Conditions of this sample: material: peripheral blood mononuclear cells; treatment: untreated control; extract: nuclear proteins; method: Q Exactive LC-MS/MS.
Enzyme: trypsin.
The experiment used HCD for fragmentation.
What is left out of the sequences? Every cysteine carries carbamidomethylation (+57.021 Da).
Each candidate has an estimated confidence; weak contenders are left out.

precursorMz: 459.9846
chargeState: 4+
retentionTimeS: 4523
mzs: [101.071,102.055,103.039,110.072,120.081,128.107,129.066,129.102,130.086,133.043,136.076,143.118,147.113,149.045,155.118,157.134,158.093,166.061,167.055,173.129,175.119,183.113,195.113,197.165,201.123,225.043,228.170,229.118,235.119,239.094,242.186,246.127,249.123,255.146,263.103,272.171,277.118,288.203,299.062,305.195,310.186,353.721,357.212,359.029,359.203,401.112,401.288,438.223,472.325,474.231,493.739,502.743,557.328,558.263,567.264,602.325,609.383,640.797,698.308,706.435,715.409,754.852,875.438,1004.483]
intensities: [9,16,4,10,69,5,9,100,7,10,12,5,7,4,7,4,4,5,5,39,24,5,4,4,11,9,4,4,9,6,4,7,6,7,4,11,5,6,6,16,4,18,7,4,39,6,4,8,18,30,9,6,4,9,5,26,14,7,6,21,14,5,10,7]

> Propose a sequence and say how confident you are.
{"TVKLDFEECLKDSPR": 0.99}

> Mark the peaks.
102.055: Imm-E
120.081: Imm-F
133.043: Imm-C(cam)
158.093: y1-NH3
173.129: a2
175.119: y1
183.113: b2-H2O
201.123: b2
228.170: int. VK
229.118: int. LD
242.186: int. KL
249.123: int. FE-CO
255.146: y2-NH3
263.103: int. DF
272.171: y2
277.118: int. FE
357.212: int. KLD
359.203: y3
438.223: y7++
474.231: y4
493.739: y8-H2O++
502.743: y8++
557.328: b5
558.263: y9-H2O++
567.264: y9++
602.325: y5
640.797: y10++
698.308: y11++
715.409: y6
754.852: y12++
875.438: y7
1004.483: y8

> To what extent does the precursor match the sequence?
Using the theoretical m/z of 459.9845, one obtains an error of +0.3 ppm.

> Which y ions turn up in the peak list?
y1, y2, y3, y4, y5, y6, y7, y8, y9, y10, y11 and y12.